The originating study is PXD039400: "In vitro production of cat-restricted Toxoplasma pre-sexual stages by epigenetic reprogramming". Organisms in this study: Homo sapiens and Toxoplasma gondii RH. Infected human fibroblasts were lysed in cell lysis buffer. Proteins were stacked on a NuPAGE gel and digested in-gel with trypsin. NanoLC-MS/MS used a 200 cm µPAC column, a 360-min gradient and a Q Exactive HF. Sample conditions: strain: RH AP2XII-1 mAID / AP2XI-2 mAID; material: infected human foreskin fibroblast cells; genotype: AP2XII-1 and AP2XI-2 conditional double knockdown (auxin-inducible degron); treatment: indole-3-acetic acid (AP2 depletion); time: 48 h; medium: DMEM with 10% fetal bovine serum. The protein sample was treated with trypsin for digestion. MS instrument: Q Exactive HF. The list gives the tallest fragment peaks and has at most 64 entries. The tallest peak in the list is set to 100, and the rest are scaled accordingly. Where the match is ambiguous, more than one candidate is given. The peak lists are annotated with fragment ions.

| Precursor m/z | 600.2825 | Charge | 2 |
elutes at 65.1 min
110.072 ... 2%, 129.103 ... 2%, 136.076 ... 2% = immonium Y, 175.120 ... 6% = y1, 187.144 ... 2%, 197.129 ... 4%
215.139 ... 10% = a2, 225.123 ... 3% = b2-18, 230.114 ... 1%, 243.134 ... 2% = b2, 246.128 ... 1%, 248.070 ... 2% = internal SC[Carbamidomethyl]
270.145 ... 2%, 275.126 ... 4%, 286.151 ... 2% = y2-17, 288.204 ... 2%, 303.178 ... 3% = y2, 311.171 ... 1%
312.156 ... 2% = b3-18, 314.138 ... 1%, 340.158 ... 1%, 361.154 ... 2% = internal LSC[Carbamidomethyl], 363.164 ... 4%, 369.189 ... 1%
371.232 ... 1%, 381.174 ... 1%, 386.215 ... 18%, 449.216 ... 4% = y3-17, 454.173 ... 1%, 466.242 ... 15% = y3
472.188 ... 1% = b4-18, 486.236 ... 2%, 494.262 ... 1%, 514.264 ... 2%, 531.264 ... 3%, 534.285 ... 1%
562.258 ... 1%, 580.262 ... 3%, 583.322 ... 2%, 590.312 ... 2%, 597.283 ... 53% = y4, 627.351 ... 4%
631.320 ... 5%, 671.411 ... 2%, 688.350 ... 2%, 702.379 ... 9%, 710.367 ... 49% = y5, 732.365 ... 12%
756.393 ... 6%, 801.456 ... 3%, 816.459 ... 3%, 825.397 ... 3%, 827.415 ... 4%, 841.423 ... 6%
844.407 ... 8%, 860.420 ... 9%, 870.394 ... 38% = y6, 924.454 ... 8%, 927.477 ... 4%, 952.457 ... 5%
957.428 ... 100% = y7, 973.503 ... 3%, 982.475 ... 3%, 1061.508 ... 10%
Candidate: ELSC[Carbamidomethyl]IMYQR
Confidence: confident
Monoisotopic mass: 1198.5475 Da | Bonds covered: 7 of 8 | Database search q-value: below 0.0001 | Source protein: Bifunctional dihydrofolate reductase-thymidylate synthase (Q07422) | Species: Toxoplasma gondii | Measured neutral mass: 1198.550 Da